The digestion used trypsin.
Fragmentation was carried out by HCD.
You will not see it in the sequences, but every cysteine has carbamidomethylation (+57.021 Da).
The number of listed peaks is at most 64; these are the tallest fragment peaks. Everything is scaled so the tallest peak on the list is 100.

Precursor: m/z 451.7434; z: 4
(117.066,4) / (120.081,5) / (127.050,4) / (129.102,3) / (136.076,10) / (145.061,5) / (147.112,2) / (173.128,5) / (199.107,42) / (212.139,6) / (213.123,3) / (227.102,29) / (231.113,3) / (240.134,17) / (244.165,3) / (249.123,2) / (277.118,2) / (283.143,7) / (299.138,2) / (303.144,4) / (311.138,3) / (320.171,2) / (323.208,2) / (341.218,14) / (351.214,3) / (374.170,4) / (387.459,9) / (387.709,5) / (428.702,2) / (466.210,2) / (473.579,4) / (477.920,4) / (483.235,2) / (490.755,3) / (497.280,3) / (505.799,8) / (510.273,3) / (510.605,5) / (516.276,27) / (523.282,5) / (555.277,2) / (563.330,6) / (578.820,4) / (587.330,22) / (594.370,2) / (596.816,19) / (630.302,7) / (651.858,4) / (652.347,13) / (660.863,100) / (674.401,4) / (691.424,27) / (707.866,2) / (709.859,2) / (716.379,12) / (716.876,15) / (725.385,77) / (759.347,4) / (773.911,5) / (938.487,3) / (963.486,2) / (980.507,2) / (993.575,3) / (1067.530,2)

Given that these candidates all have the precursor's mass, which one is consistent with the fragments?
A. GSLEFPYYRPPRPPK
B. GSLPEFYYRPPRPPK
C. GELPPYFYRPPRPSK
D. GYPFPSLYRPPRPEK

Answer: B

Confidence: 99%
Fragment assignments: 147.112 (y1); 244.165 (y2); 341.218 (y3); 594.370 (y5); 691.424 (y6); 505.799 (y8(2+)); 587.330 (y9(2+)); 660.863 (y10(2+)); 725.385 (y11(2+)); 773.911 (y12(2+)); 516.276 (y12(3+)); 387.459 (y12(4+)); 145.061 (b2); 129.102 (y1-H2O); 323.208 (y3-H2O); 674.401 (y6-NH3); 497.280 (y8-NH3(2+)); 578.820 (y9-NH3(2+)); 652.347 (y10-NH3(2+)); 716.379 (y11-H2O(2+)); 716.876 (y11-NH3(2+)); 127.050 (b2-H2O); 240.134 (b3-H2O); 117.066 (a2); 199.107 (internal-PE-CO); 227.102 (internal-PE); 249.123 (internal-EF-CO); 277.118 (internal-EF); 283.143 (internal-FY-CO); 311.138 (internal-FY); 320.171 (internal-YR); 351.214 (internal-RPP); 374.170 (internal-PEF); 483.235 (internal-YYR); 630.302 (internal-FYYR); 120.081 (imm F); 136.076 (imm Y); 387.709 (y12(4+) isotope)